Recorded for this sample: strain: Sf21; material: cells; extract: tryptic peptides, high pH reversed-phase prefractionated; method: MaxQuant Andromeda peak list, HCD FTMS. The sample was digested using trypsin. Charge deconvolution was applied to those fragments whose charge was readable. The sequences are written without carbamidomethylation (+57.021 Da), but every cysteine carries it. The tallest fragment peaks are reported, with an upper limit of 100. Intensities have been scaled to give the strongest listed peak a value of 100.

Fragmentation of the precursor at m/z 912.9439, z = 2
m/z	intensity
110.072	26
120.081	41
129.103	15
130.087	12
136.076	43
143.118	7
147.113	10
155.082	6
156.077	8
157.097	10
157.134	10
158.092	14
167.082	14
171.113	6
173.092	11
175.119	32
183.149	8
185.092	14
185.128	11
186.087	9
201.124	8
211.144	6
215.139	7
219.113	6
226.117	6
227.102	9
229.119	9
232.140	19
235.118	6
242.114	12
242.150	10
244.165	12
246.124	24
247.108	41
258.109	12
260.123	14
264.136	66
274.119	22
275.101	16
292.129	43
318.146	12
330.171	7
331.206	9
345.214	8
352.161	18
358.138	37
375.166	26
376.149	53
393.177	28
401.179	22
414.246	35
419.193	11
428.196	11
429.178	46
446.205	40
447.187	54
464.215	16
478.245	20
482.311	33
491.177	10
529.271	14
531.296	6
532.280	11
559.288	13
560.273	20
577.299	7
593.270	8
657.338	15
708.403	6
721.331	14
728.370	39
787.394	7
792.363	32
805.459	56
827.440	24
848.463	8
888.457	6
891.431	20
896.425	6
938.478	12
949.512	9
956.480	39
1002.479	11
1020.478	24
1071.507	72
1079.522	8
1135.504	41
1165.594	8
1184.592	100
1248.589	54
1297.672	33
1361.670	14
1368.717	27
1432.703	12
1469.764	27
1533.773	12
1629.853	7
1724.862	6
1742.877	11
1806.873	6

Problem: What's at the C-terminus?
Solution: R (arginine).

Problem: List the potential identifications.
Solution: QYTAILDEVAQDM[+15.9949]VGR - high

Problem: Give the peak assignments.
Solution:
136.076  immonium Y
158.092  y1-17
175.119  y1
232.140  y2
264.136  a2
274.119  b2-18
275.101  b2-17
292.129  b2
331.206  y3
375.166  b3-18
376.149  b3-17
393.177  b3
414.246  y4-64
446.205  b4-18
447.187  b4-17
464.215  b4
478.245  y4
529.271  y5-64
559.288  b5-18
560.273  b5-17
577.299  b5
593.270  y5
721.331  y6
728.370  y7-64
787.394  b7-18
792.363  y7
827.440  y8-64
891.431  y8
956.480  y9-64
1002.479  y9-18
1020.478  y9
1071.507  y10-64
1135.504  y10
1184.592  y11-64
1248.589  y11
1297.672  y12-64
1361.670  y12
1368.717  y13-64
1432.703  y13
1469.764  y14-64
1533.773  y14

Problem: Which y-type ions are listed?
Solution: y1, y2, y3, y4, y5, y6, y7, y8, y9, y10, y11, y12, y13 and y14.

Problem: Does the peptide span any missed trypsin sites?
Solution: Missed cleavages: none.

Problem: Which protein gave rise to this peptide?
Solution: Cytochrome P450 CYP12A2-like protein transcript variant 2 (A0A5Q0TYV3, Spodoptera frugiperda), residues 173 to 188; the same sequence is also encoded elsewhere (other genes: 1).